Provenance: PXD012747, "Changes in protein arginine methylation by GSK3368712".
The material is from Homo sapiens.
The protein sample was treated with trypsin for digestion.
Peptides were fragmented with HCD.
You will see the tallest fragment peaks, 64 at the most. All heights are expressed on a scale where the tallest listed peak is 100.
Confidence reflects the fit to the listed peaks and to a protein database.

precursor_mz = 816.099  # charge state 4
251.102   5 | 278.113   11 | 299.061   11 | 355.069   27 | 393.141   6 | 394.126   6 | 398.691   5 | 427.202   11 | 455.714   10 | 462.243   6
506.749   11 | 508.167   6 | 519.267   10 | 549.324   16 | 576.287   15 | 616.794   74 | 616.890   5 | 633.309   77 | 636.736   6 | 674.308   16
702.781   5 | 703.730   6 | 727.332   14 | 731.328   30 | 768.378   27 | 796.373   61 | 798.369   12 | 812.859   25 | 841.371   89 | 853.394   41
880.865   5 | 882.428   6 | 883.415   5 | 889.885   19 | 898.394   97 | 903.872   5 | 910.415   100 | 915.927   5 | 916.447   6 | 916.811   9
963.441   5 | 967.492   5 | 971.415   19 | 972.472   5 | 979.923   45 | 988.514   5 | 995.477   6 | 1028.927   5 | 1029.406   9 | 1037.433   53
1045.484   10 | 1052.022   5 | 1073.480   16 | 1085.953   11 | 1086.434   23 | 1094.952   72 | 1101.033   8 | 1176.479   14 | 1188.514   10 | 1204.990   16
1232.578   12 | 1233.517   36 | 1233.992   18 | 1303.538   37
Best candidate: R(me)GAYGGGYGGYDDYNGYNDGYGFGSDR(me)FGR [0.80]; alternatively R(me)GAYGGGYGGYDDYNGYNDGYGFGSDRFGR(me) [0.10]
Protein: Heterogeneous nuclear ribonucleoprotein H (HNRNPH1, P31943); Location: 233-262; Observed mass: 3260.367 Da
Marked peaks (first sequence):
251.102   5 ? | 278.113   11 internal-YN | 299.061   11 ? | 355.069   27 ? | 393.141   6 internal-DYN | 394.126   6 internal-YDD | 398.691   5 b8++ | 427.202   11 b9++ | 455.714   10 b10++ | 462.243   6 b4
506.749   11 y9++ | 508.167   6 internal-DDYN | 519.267   10 b5 | 549.324   16 y4 | 576.287   15 b6 | 616.794   74 y11++ | 616.890   5 ? | 633.309   77 b7 | 636.736   6 ? | 674.308   16 y12++
702.781   5 ? | 703.730   6 ? | 727.332   14 ? | 731.328   30 y13++ | 768.378   27 a8 | 796.373   61 b8 | 798.369   12 ? | 812.859   25 y14++ | 841.371   89 y15++ | 853.394   41 b9
880.865   5 ? | 882.428   6 ? | 883.415   5 ? | 889.885   19 y16-NH3++ | 898.394   97 y16++ | 903.872   5 ? | 910.415   100 b10 | 915.927   5 ? | 916.447   6 ? | 916.811   9 ?
963.441   5 ? | 967.492   5 ? | 971.415   19 y17-NH3++ | 972.472   5 ? | 979.923   45 y17++ | 988.514   5 ? | 995.477   6 y9-NH3 | 1028.927   5 y18-NH3++ | 1029.406   9 ? | 1037.433   53 y18++
1045.484   10 a11 | 1052.022   5 ? | 1073.480   16 b11 | 1085.953   11 y19-H2O++ | 1086.434   23 y19-NH3++ | 1094.952   72 y19++ | 1101.033   8 ? | 1176.479   14 y20++ | 1188.514   10 b12 | 1204.990   16 y21++
1232.578   12 y11 | 1233.517   36 y22++ | 1233.992   18 ? | 1303.538   37 b13